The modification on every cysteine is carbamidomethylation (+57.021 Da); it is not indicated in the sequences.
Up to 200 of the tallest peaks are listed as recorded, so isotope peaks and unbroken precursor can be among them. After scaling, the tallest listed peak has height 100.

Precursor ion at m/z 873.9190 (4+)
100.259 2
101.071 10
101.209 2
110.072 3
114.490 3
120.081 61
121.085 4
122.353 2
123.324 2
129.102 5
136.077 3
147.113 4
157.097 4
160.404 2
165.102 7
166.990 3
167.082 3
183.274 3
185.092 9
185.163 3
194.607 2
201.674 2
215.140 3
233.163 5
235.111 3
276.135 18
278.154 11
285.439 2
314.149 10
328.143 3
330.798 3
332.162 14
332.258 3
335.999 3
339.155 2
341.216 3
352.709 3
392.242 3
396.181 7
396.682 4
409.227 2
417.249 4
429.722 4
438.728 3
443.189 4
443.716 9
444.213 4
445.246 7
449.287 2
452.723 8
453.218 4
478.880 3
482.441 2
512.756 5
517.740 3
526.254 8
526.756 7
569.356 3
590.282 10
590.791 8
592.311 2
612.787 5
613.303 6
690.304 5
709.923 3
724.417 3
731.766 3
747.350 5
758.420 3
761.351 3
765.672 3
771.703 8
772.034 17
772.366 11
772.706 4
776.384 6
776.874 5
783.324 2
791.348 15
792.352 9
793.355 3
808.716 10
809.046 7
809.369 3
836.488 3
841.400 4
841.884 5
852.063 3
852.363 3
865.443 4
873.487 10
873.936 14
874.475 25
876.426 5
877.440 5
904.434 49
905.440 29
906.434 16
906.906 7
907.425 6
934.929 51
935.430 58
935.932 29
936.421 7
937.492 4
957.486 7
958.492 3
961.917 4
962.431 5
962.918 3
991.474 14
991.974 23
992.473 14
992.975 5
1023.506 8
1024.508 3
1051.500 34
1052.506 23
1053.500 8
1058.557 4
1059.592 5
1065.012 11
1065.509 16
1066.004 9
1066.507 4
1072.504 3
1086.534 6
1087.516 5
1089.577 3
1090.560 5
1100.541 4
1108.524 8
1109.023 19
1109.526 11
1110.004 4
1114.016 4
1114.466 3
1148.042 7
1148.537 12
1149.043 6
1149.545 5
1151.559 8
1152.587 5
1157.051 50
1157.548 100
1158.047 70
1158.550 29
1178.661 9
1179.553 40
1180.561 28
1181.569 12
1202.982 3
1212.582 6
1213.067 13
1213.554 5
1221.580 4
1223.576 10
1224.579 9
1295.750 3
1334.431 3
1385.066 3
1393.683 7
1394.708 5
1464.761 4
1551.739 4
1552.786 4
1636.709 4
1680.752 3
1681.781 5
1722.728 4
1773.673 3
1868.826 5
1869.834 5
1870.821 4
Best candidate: FRCPETLFQPSFIGMESAGIHETTYNSIMK picked at isotope +1
Conf.: highly likely, 90%
Lower-ranked matches: n/a
PTMs: only the fixed ones
Chemical formula: C155H235N39O47S3
Intensity explained: 73%
Bond coverage: 17 of 29
Order not fixed by the main ion series: F1-E5, G14-E16, S17-A18, G19-I20, T23-Y25, N26-I28
Ion assignments: y21^2+ 13C (1157.548); y21^2+ 13C2 (1158.047); Imm-F (120.081); y17^2+ 13C (935.430); y17^2+ (934.929); y21^2+ (1157.051); b7 (904.434); b9 (1179.553); b8 (1051.500); b7 13C (905.440); y17^2+ 13C2 (935.932); y21^2+ 13C3 (1158.550); b9 13C (1180.561); y18^2+ 13C (991.974); b8 13C (1052.506); y20^2+ 13C (1109.023); int FQ (276.135); y21^3+ 13C (772.034); y19^2+ 13C (1065.509); b6 (791.348); y18^2+ (991.474); y18^2+ 13C2 (992.473); int PSF (332.162); y21-17^2+ (1148.537); b9 13C2 (1181.569); y21^3+ 13C2 (772.366); y20^2+ 13C2 (1109.526); y19^2+ (1065.012); y2 (278.154); Imm-Q (101.071); y10 (1223.576); b9^2+ (590.282); int PSF-18 (314.149); b6 13C (792.352); int PS (185.092); y19^2+ 13C2 (1066.004); y10 13C (1224.579); b7-18^2+ (443.716); b8^2+ (526.254); y21^3+ (771.703); a8 (1023.506); b7^2+ (452.723); y20^2+ (1108.524); b8 13C2 (1053.500); int PSFI (445.246); y12 (1393.683); b6^2+ (396.181); y8 (957.486); b8^2+ 13C (526.756); y21-18^2+ (1148.042); y22-17^2+ (1212.582); y9 (1086.534); y21-17^2+ 13C (1149.043); y14^2+ (776.384); b12-17^2+ (747.350); y21-17^2+ 13C2 (1149.545); b16-17^2+ (962.431); y18^2+ 13C3 (992.975); y17 13C (1869.834); b5 (690.304); y17 (1868.826); y1-18 (129.102); y14 (1551.739); y1 (147.113); Imm-F 13C (121.085); y21^3+ 13C3 (772.706); b6^2+ 13C (396.682); y19^2+ 13C3 (1066.507); b7-18^2+ 13C (444.213); int PS-28 (157.097); b6 13C2 (793.355); a8 13C (1024.508); Imm-H (110.072); y8 13C (958.492); Imm-Y (136.077); int PS-18 (167.082); int TL (215.140); b8-17^2+ (517.740); y5 (592.311)

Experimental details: Source organism: Homo sapiens. The peptides come from proteins digested with trypsin. Fragmented using HCD.